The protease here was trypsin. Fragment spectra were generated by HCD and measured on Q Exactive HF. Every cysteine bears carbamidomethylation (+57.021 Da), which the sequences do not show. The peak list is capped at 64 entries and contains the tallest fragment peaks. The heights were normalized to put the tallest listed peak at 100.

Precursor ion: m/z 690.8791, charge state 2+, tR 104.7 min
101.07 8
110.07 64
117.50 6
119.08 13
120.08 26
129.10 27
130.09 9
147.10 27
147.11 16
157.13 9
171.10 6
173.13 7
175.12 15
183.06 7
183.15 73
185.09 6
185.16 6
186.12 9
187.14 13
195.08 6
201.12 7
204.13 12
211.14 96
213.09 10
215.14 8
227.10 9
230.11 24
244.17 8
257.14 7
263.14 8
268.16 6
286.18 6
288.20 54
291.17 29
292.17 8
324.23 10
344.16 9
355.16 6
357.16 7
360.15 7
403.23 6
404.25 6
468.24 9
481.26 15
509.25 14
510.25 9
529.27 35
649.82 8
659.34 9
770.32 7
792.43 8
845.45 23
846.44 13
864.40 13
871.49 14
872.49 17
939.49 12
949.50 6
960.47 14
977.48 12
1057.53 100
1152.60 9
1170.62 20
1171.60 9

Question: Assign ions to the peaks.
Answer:
101.07 → Q immonium
175.12 → y1+
183.15 → a2+
185.09 → int(PD-CO)
211.14 → b2+
213.09 → int(PD)
288.20 → y2+
324.23 → b3+
403.23 → y3+
529.27 → y9++
659.34 → y5+
845.45 → y7+
960.47 → y8+
1057.53 → y9+
1152.60 → y10-H2O+
1170.62 → y10+

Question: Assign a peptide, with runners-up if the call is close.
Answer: LPLPDSVQQDLR
Match confidence: very high
Other possibilities: none

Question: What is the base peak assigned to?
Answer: m/z 1057.53 is due to y9+, that is, the last 9 residues (PDSVQQDLR), charge 1+.

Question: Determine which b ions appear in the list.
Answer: b2 and b3.

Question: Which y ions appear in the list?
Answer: y1, y2, y3, y5, y7, y8, y9 and y10.